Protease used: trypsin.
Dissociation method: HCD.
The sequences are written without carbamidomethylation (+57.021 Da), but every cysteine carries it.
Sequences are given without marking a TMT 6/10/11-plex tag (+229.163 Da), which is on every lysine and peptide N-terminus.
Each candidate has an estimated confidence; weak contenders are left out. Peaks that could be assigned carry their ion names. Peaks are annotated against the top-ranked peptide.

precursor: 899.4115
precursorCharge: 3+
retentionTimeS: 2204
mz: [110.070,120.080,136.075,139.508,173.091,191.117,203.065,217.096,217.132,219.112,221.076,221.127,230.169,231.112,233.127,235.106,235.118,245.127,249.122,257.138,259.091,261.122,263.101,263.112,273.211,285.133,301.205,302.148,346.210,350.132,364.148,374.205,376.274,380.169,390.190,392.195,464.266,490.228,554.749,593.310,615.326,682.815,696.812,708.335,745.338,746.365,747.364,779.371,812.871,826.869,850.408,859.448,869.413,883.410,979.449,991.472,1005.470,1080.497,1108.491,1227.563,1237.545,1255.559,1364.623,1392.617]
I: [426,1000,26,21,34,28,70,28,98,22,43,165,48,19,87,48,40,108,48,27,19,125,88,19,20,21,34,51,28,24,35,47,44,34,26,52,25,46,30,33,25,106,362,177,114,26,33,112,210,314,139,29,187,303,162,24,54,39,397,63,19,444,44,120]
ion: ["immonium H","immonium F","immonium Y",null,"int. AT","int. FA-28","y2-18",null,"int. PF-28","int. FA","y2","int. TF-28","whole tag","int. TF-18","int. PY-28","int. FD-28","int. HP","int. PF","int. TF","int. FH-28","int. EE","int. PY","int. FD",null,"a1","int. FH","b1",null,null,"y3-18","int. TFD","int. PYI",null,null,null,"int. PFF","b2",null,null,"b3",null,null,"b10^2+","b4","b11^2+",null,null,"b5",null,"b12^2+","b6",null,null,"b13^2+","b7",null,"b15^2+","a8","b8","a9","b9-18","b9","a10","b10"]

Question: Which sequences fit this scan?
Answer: AYEDAAEEFHPYIPFFATFDS (confident, 99%)